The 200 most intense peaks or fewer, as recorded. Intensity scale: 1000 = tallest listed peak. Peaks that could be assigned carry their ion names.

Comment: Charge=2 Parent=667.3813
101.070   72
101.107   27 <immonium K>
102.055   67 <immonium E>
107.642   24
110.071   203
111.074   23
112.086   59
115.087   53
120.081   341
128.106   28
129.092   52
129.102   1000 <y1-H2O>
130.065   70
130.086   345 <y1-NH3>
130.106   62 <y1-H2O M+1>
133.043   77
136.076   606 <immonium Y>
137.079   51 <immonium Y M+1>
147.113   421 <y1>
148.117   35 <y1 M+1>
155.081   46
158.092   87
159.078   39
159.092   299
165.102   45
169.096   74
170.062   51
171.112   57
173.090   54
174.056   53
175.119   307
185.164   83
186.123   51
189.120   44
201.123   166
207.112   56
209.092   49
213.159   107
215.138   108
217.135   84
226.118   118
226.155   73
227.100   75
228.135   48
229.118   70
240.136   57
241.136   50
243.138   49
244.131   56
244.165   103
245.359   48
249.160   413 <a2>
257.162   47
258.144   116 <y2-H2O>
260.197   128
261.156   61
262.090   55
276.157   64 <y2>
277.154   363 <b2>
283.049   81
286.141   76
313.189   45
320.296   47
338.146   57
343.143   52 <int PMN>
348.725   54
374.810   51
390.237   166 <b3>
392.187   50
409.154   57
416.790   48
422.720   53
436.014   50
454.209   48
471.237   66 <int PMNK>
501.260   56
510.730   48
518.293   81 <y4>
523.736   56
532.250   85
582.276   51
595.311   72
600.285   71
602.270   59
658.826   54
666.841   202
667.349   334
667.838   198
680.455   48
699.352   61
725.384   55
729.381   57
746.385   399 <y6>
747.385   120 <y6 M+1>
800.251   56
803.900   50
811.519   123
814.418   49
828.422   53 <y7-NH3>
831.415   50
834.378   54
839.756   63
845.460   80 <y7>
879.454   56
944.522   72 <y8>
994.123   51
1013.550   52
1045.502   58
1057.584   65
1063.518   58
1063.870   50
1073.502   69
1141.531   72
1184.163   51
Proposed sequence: YILVVPMNKEK - 99%
Elemental formula: C62H104N14O16S; Monoisotopic mass: 1332.7475 Da; Precursor error: +0.4 ppm; Intensity explained: 39%; Residues the ladder does not order: Y1-I2, P6-M7, N8-K9

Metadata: Experimental condition: run type: standard. How were the ions fragmented? By HCD. The sample consists of synthetic peptides.